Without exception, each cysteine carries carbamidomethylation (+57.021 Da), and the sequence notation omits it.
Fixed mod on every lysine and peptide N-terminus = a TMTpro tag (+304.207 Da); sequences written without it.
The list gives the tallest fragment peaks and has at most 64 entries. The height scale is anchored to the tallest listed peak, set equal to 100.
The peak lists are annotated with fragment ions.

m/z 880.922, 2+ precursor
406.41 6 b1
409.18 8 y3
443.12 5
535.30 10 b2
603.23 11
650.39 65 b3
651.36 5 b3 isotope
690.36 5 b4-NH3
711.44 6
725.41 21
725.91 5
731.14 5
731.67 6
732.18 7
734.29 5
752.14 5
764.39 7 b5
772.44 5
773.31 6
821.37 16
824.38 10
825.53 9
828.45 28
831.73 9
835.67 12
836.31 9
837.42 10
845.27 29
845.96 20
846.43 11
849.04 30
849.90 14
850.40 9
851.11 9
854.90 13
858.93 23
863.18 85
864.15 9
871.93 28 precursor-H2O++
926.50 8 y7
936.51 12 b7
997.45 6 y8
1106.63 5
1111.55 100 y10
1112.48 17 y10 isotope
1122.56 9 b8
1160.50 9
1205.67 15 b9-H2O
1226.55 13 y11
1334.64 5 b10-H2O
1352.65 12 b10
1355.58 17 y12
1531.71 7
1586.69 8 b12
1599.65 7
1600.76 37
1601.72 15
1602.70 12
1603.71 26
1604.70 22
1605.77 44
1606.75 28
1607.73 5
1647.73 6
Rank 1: TEDGGATWTESFR (prob. 99%)
Bond coverage: 9 of 12
Protein match: Putative oxidoreductase (Putative secreted protein) (KY5_7082, A0A291QJV4)
Protein positions: 133-145
Species: Streptomyces formicae
Measured neutral mass: 1759.829 Da
Residues whose order the peaks leave open: T9-E10, S11-F12

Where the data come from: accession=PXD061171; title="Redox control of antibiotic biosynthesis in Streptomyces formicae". In terms of species, the sample is from Streptomyces formicae. Sample conditions: material: whole-cell biomass; medium: SFM agar; time: 5 days growth. enzyme=trypsin. Instrument: Orbitrap Eclipse; fragmentation: CID. Low-resolution MS/MS; allow 0.5 m/z on fragment masses.